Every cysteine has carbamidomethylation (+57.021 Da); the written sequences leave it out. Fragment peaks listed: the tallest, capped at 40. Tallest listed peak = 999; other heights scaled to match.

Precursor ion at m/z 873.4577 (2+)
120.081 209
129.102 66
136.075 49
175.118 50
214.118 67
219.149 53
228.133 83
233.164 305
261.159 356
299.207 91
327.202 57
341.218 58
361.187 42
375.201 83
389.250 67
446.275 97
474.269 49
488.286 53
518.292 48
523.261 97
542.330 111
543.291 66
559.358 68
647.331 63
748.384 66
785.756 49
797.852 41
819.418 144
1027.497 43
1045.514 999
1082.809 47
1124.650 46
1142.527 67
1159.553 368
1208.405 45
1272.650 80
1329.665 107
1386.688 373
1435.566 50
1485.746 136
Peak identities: 120.08 F immonium, 175.12 y1, 214.12 int VGG, 228.13 int LN, 233.16 a2, 261.16 b2, 327.20 int VGGL, 361.19 int FVGG, 389.25 y3, 446.28 a5, 474.27 b5, 518.29 y4, 523.26 y9^2+, 647.33 y5, 748.38 y6, 819.42 y7, 1027.50 y9-H2O, 1045.51 y9, 1142.53 y10-NH3, 1159.55 y10, 1272.65 y11, 1329.67 y12, 1386.69 y13, 1485.75 y14
Proposed sequence: IFVGGLNPEATEETIR
How sure: 99%
Competing matches: n/a
Calculated mass: 1744.8996 Da; Intensity explained: 80%; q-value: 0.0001; From protein: Heterogeneous nuclear ribonucleoprotein A/B (HNRNPAB, A0A671VL58); Residues: 154-169; Organism: Sparus aurata; Residues the ladder does not order: I1-F2, P8-E9, T14-I15

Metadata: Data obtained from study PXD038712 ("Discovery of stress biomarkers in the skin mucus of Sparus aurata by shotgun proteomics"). The sample was prepared from Sparus aurata. Sample details: material: skin mucus; treatment: hypoxia. Proteins were proteolysed with trypsin. The instrument in this experiment was Q Exactive.